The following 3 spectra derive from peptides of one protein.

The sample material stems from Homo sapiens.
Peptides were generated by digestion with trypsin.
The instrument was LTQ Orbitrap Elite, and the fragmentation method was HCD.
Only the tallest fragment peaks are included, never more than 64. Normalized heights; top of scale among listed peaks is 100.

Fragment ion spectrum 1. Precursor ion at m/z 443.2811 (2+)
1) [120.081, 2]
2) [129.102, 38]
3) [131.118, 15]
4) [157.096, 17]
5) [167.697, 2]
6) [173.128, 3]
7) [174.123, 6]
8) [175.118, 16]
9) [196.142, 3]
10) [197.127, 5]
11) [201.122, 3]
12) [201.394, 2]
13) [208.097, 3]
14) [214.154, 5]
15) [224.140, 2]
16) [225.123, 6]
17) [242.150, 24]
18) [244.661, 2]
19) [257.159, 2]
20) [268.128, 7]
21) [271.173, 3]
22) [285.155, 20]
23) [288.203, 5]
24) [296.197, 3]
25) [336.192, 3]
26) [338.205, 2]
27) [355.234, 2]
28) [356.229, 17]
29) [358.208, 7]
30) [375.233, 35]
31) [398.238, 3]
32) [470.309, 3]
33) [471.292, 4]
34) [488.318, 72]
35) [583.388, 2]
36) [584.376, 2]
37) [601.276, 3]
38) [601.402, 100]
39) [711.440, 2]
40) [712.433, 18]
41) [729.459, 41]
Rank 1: (+43.01)-LQILSLR
Confidence in the match: very likely
Ion assignments: y1+ at 175.118 | y2+ at 288.203 | y3+ at 375.233 | y4+ at 488.318 | y4++ at 244.661 | y5+ at 601.402 | y6+ at 729.459 | b1+ at 157.096 | b2+ at 285.155 | b3+ at 398.238 | b6+ at 711.440 | y2-NH3+ at 271.173 | y3-NH3+ at 358.208 | y4-H2O+ at 470.309 | y4-NH3+ at 471.292 | y5-H2O+ at 583.388 | y5-NH3+ at 584.376 | y6-NH3+ at 712.433 | y6-H2O++ at 356.229 | b2-NH3+ at 268.128 | a1+ at 129.102 | a2+ at 257.159 | internal LS-CO at 173.128 | internal LS at 201.122 | internal QI-CO at 214.154 | internal QI at 242.150 | internal QIL at 355.234

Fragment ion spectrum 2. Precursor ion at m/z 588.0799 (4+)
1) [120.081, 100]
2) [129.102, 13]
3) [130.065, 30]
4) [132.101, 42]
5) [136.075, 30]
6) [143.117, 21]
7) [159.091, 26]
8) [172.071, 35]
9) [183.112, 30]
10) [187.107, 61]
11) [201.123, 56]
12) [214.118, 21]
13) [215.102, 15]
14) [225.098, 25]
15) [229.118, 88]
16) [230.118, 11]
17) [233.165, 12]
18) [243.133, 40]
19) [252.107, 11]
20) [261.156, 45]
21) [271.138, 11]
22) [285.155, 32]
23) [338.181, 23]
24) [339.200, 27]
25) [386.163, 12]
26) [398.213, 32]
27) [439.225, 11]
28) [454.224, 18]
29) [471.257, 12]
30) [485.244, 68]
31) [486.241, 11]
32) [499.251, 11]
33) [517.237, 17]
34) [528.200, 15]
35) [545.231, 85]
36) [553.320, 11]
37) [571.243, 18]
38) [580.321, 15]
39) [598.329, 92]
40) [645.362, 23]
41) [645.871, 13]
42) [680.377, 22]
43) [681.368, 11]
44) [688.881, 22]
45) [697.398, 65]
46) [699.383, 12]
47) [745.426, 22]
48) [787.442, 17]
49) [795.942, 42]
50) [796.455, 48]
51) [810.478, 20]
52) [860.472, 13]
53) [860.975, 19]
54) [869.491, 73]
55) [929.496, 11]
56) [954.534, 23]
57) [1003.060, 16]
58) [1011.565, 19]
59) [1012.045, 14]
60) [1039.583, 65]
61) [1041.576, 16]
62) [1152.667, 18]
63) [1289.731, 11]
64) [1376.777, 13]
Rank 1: LDVNGLFTLSHITQLVLSHNK
Confidence in the match: near certain
Ion assignments: y2+ at 261.156 | y3+ at 398.213 | y4+ at 485.244 | y5+ at 598.329 | y6+ at 697.398 | y7+ at 810.478 | y9+ at 1039.583 | y10+ at 1152.667 | y11+ at 1289.731 | y11++ at 645.362 | y12+ at 1376.777 | y12++ at 688.881 | y13++ at 745.426 | y14++ at 795.942 | y15++ at 869.491 | y17++ at 954.534 | y18++ at 1011.565 | b2+ at 229.118 | b5+ at 499.251 | y1-H2O+ at 129.102 | y5-H2O+ at 580.321 | y6-NH3+ at 680.377 | y14-NH3++ at 787.442 | y15-H2O++ at 860.472 | y15-NH3++ at 860.975 | y18-NH3++ at 1003.060 | a2+ at 201.123 | a5+ at 471.257 | internal NG at 172.071 | internal DV-CO at 187.107 | internal VN at 214.118 | internal DV at 215.102 | internal SH at 225.098 | internal HN at 252.107 | internal VNG at 271.138 | internal NGL at 285.155 | internal LSH at 338.181 | internal DVNG at 386.163 | internal TLSH at 439.225 | immonium F at 120.081

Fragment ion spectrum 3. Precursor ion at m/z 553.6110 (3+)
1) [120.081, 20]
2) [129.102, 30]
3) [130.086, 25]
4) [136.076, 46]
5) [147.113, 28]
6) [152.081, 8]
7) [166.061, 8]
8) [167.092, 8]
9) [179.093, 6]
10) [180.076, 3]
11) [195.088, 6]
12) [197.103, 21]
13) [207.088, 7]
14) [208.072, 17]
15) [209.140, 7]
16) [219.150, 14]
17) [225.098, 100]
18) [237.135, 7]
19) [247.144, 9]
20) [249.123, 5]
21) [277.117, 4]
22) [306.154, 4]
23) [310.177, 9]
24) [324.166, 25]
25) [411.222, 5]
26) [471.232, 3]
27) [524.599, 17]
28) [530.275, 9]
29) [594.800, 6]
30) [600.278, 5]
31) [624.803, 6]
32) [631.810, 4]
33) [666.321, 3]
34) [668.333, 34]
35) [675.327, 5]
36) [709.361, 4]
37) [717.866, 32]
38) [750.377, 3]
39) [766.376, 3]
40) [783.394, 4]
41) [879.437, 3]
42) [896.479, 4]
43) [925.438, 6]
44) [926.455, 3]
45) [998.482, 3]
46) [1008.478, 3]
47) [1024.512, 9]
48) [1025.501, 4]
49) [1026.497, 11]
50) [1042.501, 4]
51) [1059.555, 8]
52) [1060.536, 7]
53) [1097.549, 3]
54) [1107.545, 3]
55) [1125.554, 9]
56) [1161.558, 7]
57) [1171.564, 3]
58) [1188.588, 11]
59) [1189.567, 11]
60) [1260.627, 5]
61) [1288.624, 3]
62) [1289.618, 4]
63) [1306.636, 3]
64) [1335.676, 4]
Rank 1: SHVFEYIRSETYK
Confidence in the match: near certain
Ion assignments: y1+ at 147.113 | y2+ at 310.177 | y3+ at 411.222 | y6+ at 783.394 | y7+ at 896.479 | y8+ at 1059.555 | y8++ at 530.275 | y9+ at 1188.588 | y9++ at 594.800 | y10++ at 668.333 | y11++ at 717.866 | y12+++ at 524.599 | b2+ at 225.098 | b3+ at 324.166 | b4+ at 471.232 | b5+ at 600.278 | b10++ at 624.803 | b11++ at 675.327 | y1-H2O+ at 129.102 | y1-NH3+ at 130.086 | y6-NH3+ at 766.376 | y9-NH3+ at 1171.564 | y11-NH3++ at 709.361 | b2-H2O+ at 207.088 | b3-H2O+ at 306.154 | b11-H2O++ at 666.321 | a2+ at 197.103 | internal HV-CO at 209.140 | internal VF-CO at 219.150 | internal HV at 237.135 | internal VF at 247.144 | internal FE-CO at 249.123 | internal FE at 277.117 | immonium F at 120.081 | immonium Y at 136.076

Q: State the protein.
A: Ras suppressor protein 1 (RSU1, Q15404).

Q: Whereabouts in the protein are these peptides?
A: LDVNGLFTLSHITQLVLSHNK (31-51), LQILSLR (159-165), SHVFEYIRSETYK (231-243).

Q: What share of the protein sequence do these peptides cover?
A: Covered residues: 41/277 (15%).